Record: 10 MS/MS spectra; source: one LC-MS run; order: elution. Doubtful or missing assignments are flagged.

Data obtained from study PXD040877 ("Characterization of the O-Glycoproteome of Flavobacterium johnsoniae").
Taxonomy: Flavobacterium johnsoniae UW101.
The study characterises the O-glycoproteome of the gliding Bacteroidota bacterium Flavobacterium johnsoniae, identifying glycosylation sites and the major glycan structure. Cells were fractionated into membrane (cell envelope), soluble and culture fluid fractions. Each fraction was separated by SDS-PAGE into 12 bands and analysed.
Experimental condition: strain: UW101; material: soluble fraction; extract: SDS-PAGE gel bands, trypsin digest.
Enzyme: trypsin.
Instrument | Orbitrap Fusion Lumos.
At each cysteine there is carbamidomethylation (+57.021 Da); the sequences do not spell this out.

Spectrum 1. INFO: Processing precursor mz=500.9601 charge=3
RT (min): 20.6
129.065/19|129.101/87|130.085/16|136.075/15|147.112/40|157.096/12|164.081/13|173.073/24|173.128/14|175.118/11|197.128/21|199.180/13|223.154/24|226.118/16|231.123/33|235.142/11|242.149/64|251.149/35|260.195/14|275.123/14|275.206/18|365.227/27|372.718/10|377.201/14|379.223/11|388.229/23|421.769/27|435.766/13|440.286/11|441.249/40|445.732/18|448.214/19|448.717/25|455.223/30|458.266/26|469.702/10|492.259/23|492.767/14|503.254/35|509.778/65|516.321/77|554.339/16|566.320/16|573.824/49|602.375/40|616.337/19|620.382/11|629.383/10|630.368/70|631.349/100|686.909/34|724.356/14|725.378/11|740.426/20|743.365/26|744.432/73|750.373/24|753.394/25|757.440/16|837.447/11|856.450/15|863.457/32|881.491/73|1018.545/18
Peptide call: GALLKHHLDGGVRK
Estimated probability: 0.99
What each peak is: [(147.112, "y1"), (516.321, "y5"), (631.349, "y6"), (744.432, "y7"), (372.718, "y7(2+)"), (881.491, "y8"), (441.249, "y8(2+)"), (1018.545, "y9"), (509.778, "y9(2+)"), (573.824, "y10(2+)"), (630.368, "y11(2+)"), (686.909, "y12(2+)"), (129.065, "b2"), (242.149, "b3"), (620.382, "b6"), (757.440, "b7"), (379.223, "b7(2+)"), (435.766, "b8(2+)"), (129.101, "y1-18"), (130.085, "y1-17"), (602.375, "b6-18"), (157.096, "int. GV"), (223.154, "int. HL-28"), (251.149, "int. HL"), (275.123, "int. HH")]

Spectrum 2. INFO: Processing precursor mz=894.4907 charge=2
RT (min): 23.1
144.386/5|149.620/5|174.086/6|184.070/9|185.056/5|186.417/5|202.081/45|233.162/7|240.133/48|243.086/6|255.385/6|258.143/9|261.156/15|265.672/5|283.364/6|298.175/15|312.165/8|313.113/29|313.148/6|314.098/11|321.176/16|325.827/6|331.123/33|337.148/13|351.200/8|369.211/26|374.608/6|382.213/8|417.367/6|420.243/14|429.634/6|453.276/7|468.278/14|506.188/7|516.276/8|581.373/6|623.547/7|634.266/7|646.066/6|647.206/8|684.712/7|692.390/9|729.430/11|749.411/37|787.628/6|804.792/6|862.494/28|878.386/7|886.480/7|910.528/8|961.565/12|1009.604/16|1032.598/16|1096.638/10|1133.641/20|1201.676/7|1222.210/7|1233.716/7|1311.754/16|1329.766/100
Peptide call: NSEKPVTAVLGGSKVSSK
Estimated probability: 0.99
What each peak is: [(321.176, "y3"), (420.243, "y4"), (692.390, "y7"), (749.411, "y8"), (862.494, "y9"), (961.565, "y10"), (1032.598, "y11"), (1133.641, "y12"), (1329.766, "y14"), (729.430, "y15(2+)"), (202.081, "b2"), (331.123, "b3"), (1311.754, "y14-18"), (184.070, "b2-18"), (185.056, "b2-17"), (313.113, "b3-18"), (314.098, "b3-17"), (174.086, "a2"), (240.133, "int. EK-18"), (258.143, "int. EK"), (298.175, "int. PVT"), (369.211, "int. PVTA"), (468.278, "int. PVTAV")]

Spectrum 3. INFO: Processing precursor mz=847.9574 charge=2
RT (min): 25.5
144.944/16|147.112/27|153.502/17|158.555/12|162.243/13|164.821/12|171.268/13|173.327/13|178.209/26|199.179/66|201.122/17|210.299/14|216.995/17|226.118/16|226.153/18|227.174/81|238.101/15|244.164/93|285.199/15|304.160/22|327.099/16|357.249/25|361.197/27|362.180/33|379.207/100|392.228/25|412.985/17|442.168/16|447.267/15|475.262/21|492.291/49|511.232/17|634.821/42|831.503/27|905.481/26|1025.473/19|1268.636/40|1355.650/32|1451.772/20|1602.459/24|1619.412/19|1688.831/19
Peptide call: LLLSPEHFNSANKPK
Estimated probability: 0.90
What each peak is: [(147.112, "y1"), (244.164, "y2"), (905.481, "y8"), (1268.636, "y11"), (634.821, "y11(2+)"), (227.174, "b2"), (1451.772, "b13"), (226.153, "y2-18"), (199.179, "a2")]

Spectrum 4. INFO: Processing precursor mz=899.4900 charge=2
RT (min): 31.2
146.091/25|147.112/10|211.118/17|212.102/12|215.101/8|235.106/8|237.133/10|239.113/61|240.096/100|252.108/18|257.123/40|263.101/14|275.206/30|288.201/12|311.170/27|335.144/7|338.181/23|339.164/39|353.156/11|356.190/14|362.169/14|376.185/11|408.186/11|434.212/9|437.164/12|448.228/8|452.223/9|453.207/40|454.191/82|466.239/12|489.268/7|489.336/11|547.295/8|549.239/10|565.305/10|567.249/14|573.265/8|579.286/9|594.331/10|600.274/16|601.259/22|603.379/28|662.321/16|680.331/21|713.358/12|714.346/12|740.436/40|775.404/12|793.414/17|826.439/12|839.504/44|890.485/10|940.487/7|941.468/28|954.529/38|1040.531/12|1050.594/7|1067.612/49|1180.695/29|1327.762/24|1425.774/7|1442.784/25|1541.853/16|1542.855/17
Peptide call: QQVDFLLDVHNTIKK
Estimated probability: 0.99
What each peak is: [(147.112, "y1"), (275.206, "y2"), (489.336, "y4"), (603.379, "y5"), (740.436, "y6"), (839.504, "y7"), (954.529, "y8"), (1067.612, "y9"), (1180.695, "y10"), (1327.762, "y11"), (1442.784, "y12"), (1541.853, "y13"), (257.123, "b2"), (356.190, "b3"), (826.439, "b14(2+)"), (1050.594, "y9-17"), (1425.774, "y12-17"), (239.113, "b2-18"), (240.096, "b2-17"), (338.181, "b3-18"), (339.164, "b3-17"), (453.207, "b4-18"), (454.191, "b4-17"), (600.274, "b5-18"), (601.259, "b5-17"), (713.358, "b6-18"), (714.346, "b6-17"), (941.468, "b8-18"), (1040.531, "b9-18"), (890.485, "prec-18(2+)"), (215.101, "int. VD"), (235.106, "int. DF-28"), (237.133, "int. VH"), (252.108, "int. HN"), (263.101, "int. DF"), (335.144, "int. HNT-18"), (353.156, "int. HNT"), (362.169, "int. VDF"), (376.185, "int. DFL"), (452.223, "int. VHNT"), (466.239, "int. HNTI"), (489.268, "int. DFLL"), (1542.855, "y13 isotope")]

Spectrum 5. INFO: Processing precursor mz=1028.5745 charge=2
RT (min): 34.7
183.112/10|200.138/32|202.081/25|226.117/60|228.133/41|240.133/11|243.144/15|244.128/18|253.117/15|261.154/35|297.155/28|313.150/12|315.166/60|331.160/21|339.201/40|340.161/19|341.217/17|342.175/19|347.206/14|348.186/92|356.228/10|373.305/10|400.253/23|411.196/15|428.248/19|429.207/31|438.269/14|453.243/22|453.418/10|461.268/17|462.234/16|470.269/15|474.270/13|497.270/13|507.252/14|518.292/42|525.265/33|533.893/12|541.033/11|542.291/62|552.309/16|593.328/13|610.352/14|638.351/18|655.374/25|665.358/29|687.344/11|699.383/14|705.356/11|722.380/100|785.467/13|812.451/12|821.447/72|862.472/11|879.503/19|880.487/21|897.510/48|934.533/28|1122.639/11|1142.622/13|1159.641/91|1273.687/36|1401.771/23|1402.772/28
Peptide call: ISNLNLKNPQIVGFGISNK
Estimated probability: 0.99
What each peak is: [(261.154, "y2"), (348.186, "y3"), (461.268, "y4"), (518.292, "y5"), (665.358, "y6"), (722.380, "y7"), (821.447, "y8"), (934.533, "y9"), (1159.641, "y11"), (1273.687, "y12"), (1401.771, "y13"), (315.166, "b3"), (428.248, "b4"), (542.291, "b5"), (655.374, "b6"), (897.510, "b8"), (243.144, "y2-18"), (244.128, "y2-17"), (331.160, "y3-17"), (705.356, "y7-17"), (1142.622, "y11-17"), (183.112, "b2-18"), (297.155, "b3-18"), (525.265, "b5-17"), (638.351, "b6-17"), (879.503, "b8-18"), (880.487, "b8-17"), (400.253, "a4"), (200.138, "int. NL-28"), (202.081, "int. SN"), (226.117, "int. PQ"), (228.133, "int. NL"), (339.201, "int. PQI"), (340.161, "int. NPQ"), (341.217, "int. LNL"), (342.175, "int. NLN"), (356.228, "int. NLK"), (429.207, "int. SNLN"), (438.269, "int. PQIV"), (453.243, "int. NPQI"), (470.269, "int. NLKN"), (1402.772, "y13 isotope")]

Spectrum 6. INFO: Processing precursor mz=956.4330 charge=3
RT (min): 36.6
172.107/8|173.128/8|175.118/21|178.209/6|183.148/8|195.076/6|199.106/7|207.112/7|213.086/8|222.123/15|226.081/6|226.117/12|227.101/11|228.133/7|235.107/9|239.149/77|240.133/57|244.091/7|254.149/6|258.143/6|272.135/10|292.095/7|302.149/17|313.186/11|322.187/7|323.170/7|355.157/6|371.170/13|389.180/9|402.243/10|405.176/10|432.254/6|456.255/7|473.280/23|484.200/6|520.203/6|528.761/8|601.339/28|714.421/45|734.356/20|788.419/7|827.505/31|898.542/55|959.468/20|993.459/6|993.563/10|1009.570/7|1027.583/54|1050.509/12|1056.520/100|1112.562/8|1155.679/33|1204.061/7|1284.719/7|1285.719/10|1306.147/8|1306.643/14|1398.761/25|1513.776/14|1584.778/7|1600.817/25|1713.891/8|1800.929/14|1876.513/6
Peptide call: ISGMIDESM[Oxidation]DKEQM[Oxidation]ALPPQPWEFR
Estimated probability: 0.60
Competing matches: ISGM[Oxidation]IDESMDKEQM[Oxidation]ALPPQPWEFR (0.20); ISGM[Oxidation]IDESM[Oxidation]DKEQMALPPQPWEFR (0.05)
What each peak is, assuming the first: [(175.118, "y1"), (322.187, "y2"), (226.117, "y3(2+)"), (734.356, "y5"), (959.468, "y7"), (1056.520, "y8"), (528.761, "y8(2+)"), (258.143, "b3"), (389.180, "b4"), (240.133, "b3-18"), (371.170, "b4-18"), (173.128, "a2"), (302.149, "int. GMI"), (323.170, "int. PPQ"), (520.203, "int. M[Oxidation]DKE")]
Likely co-fragmented peptide: QKPGFSSTSFSLSDNEKEAIIQALNR [z=3] - y3 402.243, y4 473.280, y5 601.339, y6 714.421, y7 827.505, y8 898.542, y9 1027.583, y10 1155.679, y11 1284.719, y12 1398.761, y14 1600.817, y16 1800.929

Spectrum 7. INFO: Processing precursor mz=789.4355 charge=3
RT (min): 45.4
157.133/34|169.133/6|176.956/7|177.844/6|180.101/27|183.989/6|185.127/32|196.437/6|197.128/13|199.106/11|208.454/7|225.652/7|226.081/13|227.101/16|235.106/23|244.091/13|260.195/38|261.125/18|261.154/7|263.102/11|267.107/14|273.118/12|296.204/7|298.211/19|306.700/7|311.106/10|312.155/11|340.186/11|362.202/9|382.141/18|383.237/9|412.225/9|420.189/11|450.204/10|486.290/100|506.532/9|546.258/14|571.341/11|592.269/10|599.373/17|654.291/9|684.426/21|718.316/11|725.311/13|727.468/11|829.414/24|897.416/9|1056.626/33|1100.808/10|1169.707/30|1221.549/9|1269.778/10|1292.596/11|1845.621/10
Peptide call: ALLM[Oxidation]YAFSNAVIESIKIPELK
Estimated probability: 0.90
What each peak is: [(260.195, "y2"), (486.290, "y4"), (599.373, "y5"), (727.468, "y6"), (1056.626, "y9"), (1169.707, "y10"), (185.127, "b2"), (298.211, "b3"), (157.133, "a2"), (273.118, "int. SNA"), (340.186, "int. IPE"), (382.141, "int. M[Oxidation]YA"), (420.189, "int. AFSN")]

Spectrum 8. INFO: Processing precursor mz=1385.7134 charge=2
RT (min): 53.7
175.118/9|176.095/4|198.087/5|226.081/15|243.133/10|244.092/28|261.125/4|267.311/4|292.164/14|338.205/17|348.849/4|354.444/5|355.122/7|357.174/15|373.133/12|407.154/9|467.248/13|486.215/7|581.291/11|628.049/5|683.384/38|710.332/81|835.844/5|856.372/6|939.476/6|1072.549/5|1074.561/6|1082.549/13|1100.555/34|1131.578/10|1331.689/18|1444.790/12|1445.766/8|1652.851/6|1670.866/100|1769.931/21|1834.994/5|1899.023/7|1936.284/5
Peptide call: [Gln->pyro-Glu]-QILENEYKVPEISLGYLDITFFR
Estimated probability: 0.99
What each peak is: [(175.118, "y1"), (683.384, "y5"), (1074.561, "y8"), (1131.578, "y9"), (1331.689, "y11"), (1670.866, "y14"), (1769.931, "y15"), (338.205, "b3"), (467.248, "b4"), (581.291, "b5"), (710.332, "b6"), (1100.555, "b9"), (1652.851, "y14-18"), (856.372, "b7-17"), (1082.549, "b9-18"), (226.081, "int. EN-18"), (243.133, "int. LE"), (244.092, "int. EN"), (292.164, "int. YK"), (355.122, "int. ENE-18"), (357.174, "int. LEN"), (373.133, "int. ENE"), (407.154, "int. NEY"), (486.215, "int. LENE")]

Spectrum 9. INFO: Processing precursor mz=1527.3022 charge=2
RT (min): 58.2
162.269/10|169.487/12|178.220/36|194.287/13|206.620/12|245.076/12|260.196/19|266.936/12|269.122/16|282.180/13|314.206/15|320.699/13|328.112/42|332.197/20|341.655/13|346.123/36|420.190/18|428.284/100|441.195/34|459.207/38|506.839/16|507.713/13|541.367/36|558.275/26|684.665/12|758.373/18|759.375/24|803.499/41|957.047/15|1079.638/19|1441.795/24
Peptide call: DETLVFALPGNPASSLTNFYIYVLPAIK
Estimated probability: 0.90
What each peak is: [(260.196, "y2"), (428.284, "y4"), (541.367, "y5"), (803.499, "y7"), (1079.638, "y9"), (1441.795, "y12"), (245.076, "b2"), (346.123, "b3"), (459.207, "b4"), (558.275, "b5"), (314.206, "y3-17"), (328.112, "b3-18"), (441.195, "b4-18"), (758.373, "b7-18"), (269.122, "int. PGN"), (282.180, "int. ALP"), (332.197, "int. FAL")]

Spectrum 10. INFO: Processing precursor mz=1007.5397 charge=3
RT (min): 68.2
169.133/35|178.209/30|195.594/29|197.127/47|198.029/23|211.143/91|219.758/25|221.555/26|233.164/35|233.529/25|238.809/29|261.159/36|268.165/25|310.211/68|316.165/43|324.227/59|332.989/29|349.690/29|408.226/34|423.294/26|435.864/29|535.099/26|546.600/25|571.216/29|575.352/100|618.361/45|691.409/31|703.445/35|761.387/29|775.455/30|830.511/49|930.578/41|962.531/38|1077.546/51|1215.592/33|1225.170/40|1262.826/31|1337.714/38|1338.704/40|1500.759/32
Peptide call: VPLIFFIVFALMEYFIDSGDKPAFIK
Estimated probability: 0.90
What each peak is: [(575.352, "y5"), (703.445, "y6"), (962.531, "y9"), (1077.546, "y10"), (1337.714, "y12"), (1500.759, "y13"), (197.127, "b2"), (310.211, "b3"), (423.294, "b4"), (830.511, "b7"), (169.133, "a2"), (316.165, "int. ALM"), (324.227, "int. PLI"), (408.226, "int. IFF"), (571.216, "int. MEYF"), (618.361, "int. PLIFF")]